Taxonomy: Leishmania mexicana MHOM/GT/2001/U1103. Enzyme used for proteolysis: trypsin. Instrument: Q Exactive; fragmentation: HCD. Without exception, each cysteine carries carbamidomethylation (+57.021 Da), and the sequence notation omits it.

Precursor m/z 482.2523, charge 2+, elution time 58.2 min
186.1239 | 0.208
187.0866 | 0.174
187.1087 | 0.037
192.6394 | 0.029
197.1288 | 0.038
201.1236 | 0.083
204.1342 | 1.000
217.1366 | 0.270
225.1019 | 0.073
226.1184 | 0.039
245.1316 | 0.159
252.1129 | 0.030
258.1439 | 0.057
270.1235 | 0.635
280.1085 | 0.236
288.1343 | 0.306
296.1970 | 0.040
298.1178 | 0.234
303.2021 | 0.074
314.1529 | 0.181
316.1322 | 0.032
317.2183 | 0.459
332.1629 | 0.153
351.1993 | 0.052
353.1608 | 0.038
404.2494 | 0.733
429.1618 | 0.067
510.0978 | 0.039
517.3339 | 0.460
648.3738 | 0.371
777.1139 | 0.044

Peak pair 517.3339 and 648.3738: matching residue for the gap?
Delta = 131.0399; match: methionine (M) (residue mass 131.0405).

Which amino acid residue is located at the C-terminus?
Lysine, K.

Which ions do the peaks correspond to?
204.13 (y2), 317.22 (y3), 404.25 (y4), 517.33 (y5), 648.37 (y6), 316.13 (b2), 186.12 (y2-H2O), 187.11 (y2-NH3), 298.12 (b2-H2O), 429.16 (b3-H2O), 288.13 (a2), 201.12 (internal-LS), 217.14 (internal-ML-CO), 245.13 (internal-ML), 258.14 (internal-SLG), 314.15 (internal-MLS-H2O), 332.16 (internal-MLS)

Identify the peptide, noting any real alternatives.
EWMLSLGK (prob. 0.99)

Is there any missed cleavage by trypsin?
No site was missed.

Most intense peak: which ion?
At m/z 204.1342 the ion is y2, which denotes the last 2 residues (GK), charge 1+.